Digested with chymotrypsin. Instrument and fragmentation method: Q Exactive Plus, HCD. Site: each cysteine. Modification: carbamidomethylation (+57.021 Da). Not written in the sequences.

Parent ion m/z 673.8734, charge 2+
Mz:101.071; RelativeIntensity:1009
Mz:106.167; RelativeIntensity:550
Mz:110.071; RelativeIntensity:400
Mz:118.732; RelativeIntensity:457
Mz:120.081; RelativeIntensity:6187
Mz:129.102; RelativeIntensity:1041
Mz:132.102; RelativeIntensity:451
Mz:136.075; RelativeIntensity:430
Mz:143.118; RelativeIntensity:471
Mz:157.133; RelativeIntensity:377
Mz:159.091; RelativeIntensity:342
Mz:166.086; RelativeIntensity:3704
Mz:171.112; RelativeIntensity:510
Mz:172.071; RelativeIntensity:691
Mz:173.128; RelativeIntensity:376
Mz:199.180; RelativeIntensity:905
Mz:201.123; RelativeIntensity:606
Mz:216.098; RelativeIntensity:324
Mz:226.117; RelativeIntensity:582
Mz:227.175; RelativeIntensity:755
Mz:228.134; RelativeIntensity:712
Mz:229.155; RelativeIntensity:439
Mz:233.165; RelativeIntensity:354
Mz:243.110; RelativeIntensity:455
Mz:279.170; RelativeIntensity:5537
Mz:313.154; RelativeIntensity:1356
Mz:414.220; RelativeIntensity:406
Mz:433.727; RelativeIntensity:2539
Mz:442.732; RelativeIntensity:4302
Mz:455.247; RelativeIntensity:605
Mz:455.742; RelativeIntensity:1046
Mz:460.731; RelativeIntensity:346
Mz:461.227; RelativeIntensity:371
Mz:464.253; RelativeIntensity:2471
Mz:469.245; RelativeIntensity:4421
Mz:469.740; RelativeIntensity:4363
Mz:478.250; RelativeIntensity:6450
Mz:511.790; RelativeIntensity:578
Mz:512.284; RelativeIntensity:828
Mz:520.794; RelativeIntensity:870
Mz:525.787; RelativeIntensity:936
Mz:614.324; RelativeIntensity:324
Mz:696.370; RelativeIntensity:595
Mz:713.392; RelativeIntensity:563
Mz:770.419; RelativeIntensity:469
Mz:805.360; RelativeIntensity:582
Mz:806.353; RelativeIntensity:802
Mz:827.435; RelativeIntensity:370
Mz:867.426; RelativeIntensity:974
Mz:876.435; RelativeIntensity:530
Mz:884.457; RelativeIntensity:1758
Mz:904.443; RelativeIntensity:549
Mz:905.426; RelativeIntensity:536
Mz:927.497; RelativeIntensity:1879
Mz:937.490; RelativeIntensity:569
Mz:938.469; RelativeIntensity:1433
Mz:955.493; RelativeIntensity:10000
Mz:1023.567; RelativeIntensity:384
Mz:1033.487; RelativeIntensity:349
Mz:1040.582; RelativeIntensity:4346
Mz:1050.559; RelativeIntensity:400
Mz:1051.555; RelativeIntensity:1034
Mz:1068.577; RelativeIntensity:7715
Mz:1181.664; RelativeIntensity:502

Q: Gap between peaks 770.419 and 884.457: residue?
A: A difference of 114.038 is observed; it matches asparagine (N), residue mass 114.043.

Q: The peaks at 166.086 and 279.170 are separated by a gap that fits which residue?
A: Measured gap 113.084 versus residue mass 113.084: a match to leucine or isoleucine (L/I).

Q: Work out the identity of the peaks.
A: y1 +F at 166.09 | y2 +L at 279.17 | b2 +QS at 216.10 | b5 +LRE at 614.32 | b6 +V at 713.39 | b7 +G at 770.42 | b8 +N at 884.46 | b8^2 at 442.73 | b9 +A at 955.49 | b9^2 at 478.25 | b10 +I at 1068.58 | b11 +L at 1181.66 | b6-17 at 696.37 | b8-17 at 867.43 | b8-18^2 at 433.73 | b9-18 at 937.49 | b9-17 at 938.47 | b9-18^2 at 469.25 | b9-17^2 at 469.74 | b10-18 at 1050.56 | b10-17 at 1051.56 | b10-18^2 at 525.79 | a1 at 101.07 | a9 at 927.50 | a10 at 1040.58 | int(GN) at 172.07 | int(SL-28) at 173.13 | int(IL-28) at 199.18 | int(SL) at 201.12 | int(IL) at 227.18 | int(GNA) at 243.11 | immonium F at 120.08

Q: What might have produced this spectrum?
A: QSLREVGNAILF
ID confidence: 99%